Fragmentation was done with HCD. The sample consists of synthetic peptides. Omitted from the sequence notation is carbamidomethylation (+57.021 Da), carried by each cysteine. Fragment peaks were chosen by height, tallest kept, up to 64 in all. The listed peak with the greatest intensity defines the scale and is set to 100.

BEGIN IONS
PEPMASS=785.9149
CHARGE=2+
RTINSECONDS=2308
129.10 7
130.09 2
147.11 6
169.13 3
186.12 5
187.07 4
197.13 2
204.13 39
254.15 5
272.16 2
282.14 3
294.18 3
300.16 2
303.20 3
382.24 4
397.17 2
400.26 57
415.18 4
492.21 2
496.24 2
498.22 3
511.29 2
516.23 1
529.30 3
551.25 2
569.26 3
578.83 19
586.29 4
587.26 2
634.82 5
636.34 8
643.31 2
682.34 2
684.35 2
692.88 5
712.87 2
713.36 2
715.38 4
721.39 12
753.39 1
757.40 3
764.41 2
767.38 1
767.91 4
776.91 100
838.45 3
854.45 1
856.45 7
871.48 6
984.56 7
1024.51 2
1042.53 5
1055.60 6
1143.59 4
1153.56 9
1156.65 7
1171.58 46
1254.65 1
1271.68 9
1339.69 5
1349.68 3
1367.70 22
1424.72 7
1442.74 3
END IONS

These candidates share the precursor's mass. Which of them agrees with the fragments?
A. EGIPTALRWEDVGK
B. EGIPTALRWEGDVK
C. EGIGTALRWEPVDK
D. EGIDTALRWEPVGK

Answer: D
Number of matched b and y ions: 14 for A, 9 for B, 9 for C and 28 for D.

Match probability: 0.99
Labelled peaks: y1-18 (129.10), y1-17 (130.09), y1 (147.11), internal PV-28 (169.13), y2-18 (186.12), b2 (187.07), internal PV (197.13), y2 (204.13), internal PVG (254.15), a3 (272.16), b3-18 (282.14), b3 (300.16), y3 (303.20), y4-18 (382.24), b4-18 (397.17), y4 (400.26), b4 (415.18), b5-18 (498.22), y5-18 (511.29), b5 (516.23), y5 (529.30), b6-18 (569.26), y10(2+) (578.83), b10(2+) (586.29), b6 (587.26), b11(2+) (634.82), y11(2+) (636.34), b7-18 (682.34), b12(2+) (684.35), y12(2+) (692.88), y6 (715.38), y13(2+) (721.39), prec-18(2+) (776.91), b8-18 (838.45), y7-17 (854.45), b8 (856.45), y7 (871.48), y8 (984.56), b9 (1042.53), y9 (1055.60), b10-18 (1153.56), y10 (1156.65), b10 (1171.58), y11-17 (1254.65), y11 (1271.68), a12 (1339.69), b12-18 (1349.68), b12 (1367.70), b13 (1424.72)